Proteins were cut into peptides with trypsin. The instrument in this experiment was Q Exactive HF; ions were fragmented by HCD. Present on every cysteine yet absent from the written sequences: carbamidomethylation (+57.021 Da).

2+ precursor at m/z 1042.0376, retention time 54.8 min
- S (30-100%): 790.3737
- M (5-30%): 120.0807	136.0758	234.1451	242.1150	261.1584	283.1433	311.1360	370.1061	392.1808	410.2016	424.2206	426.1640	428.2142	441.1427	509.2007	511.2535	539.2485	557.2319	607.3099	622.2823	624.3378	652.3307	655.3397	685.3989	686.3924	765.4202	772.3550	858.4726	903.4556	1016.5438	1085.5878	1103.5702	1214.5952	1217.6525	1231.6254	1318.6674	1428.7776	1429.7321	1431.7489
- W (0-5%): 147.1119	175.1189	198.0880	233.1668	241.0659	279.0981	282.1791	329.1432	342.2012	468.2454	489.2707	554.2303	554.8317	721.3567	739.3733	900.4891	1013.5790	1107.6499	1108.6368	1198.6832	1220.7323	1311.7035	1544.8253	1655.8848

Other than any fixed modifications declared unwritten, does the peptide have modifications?
No, none.

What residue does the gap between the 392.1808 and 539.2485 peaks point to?
Spacing 147.0677 -> phenylalanine (F), residue mass 147.0684.

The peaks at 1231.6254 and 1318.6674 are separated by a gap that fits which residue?
The gap comes to 87.0420. The residue that fits is serine (S), residue mass 87.0320.

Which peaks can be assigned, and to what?
imm F 120.08
imm Y 136.08
y1 147.11
y2 234.15
internal FL 261.16
internal DY 279.10
internal LPA 282.18
internal YF-CO 283.14
internal YF 311.14
b3 392.18
internal YFL 424.22
internal DYF 426.16
y4 509.20
a4 511.25
b4 539.25
y11-H2O 2+ 607.31
y5 622.28
a5 624.34
b5 652.33
b6 765.42
y7-H2O 772.36
y7 790.37
y8 903.46
y9 1016.54
y10 1103.57
y11-NH3 1214.60
y11 1231.63
y12 1318.67
y13 1431.75
y14 1544.83

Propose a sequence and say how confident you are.
  LDYFLLSQSLLPALCDSK (prob. 0.99)

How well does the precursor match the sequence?
The m/z should be 1042.0426 in theory, so the error is -4.8 ppm.

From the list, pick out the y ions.
y1, y2, y4, y5, y7, y8, y9, y10, y11, y12, y13 and y14.

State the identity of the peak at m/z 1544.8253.
That peak, m/z 1544.8253, is y14: the last 14 residues (LLSQSLLPALCDSK), charge 1+.

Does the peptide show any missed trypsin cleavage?
None present.